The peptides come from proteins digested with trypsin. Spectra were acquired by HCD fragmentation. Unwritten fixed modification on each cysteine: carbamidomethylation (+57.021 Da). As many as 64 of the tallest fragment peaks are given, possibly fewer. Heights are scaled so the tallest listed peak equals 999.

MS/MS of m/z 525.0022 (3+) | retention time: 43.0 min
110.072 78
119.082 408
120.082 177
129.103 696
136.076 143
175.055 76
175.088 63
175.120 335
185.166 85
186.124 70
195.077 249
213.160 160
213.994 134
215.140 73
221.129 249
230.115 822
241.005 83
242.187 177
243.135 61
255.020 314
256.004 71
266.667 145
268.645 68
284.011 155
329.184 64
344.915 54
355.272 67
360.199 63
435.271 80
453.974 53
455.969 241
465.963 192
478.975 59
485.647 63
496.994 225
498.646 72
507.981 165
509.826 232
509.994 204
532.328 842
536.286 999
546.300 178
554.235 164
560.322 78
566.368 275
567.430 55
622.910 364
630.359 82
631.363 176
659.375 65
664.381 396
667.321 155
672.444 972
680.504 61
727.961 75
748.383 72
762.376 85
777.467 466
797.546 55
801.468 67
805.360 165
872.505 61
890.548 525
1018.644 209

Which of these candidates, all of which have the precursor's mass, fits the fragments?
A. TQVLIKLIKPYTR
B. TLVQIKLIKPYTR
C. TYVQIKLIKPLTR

A
Matched b and y fragment ions: 13 for A, 10 for B and 1 for C.

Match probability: 99%
Fragment annotation:
y1	175.120
y4	536.286
y4^2	268.645
y5	664.381
y6	777.467
y7	890.548
y8	1018.644
y8^2	509.826
y9^2	566.368
y10^2	622.910
y11^2	672.444
b2	230.115
b3	329.184
y12-NH3^2	727.961
internal-VL-CO	185.166
internal-VL	213.160
internal-IK	242.187
internal-LIK	355.272
imm. Y	136.076